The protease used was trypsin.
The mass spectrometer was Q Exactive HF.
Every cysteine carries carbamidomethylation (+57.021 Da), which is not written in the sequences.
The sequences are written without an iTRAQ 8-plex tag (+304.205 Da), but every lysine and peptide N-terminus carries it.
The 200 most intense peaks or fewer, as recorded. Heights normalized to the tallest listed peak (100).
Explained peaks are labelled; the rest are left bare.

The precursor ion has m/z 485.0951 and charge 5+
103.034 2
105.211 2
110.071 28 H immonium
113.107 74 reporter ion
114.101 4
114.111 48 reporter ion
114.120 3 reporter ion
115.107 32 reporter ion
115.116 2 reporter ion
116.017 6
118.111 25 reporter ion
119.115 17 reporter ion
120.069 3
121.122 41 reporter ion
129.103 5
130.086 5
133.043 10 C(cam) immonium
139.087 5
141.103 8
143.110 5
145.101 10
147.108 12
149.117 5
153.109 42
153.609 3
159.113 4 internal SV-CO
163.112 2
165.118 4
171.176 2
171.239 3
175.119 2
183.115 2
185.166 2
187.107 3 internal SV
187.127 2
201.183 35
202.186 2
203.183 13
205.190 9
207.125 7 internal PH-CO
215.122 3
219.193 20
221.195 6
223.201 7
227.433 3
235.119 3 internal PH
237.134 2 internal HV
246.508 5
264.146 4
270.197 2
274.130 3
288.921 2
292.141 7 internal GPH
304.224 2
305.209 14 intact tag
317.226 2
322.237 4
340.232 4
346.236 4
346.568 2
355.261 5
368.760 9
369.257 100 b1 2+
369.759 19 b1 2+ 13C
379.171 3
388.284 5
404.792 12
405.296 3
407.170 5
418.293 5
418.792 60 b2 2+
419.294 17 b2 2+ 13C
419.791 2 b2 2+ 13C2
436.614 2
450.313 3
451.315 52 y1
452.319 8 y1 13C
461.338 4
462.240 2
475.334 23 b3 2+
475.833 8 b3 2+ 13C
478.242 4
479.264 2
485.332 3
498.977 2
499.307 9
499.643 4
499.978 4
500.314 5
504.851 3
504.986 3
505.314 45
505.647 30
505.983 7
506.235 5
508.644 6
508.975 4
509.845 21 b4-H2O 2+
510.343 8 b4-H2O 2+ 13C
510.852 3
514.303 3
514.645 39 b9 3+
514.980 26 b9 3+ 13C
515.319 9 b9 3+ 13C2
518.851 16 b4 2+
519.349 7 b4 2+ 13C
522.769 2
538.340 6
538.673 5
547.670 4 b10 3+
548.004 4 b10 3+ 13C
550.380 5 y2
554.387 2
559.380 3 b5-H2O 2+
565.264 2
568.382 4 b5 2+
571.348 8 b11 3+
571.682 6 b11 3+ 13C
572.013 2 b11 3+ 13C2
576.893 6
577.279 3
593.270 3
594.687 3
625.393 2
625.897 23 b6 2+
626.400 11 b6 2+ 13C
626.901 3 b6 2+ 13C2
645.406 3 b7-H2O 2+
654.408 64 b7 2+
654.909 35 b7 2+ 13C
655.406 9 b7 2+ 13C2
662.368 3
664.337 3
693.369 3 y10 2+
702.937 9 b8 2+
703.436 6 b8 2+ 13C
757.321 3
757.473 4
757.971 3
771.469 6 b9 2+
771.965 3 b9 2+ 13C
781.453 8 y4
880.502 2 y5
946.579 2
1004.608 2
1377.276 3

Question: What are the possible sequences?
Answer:
1. KVLSVDGPHVACVK 99%

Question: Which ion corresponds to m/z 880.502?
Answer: m/z 880.502: y5, the last 5 residues (VACVK), charge 1+.

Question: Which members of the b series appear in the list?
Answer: b1, b2, b3, b4, b5, b6, b7, b8, b9, b10 and b11.

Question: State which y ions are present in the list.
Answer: y1, y2, y4, y5 and y10.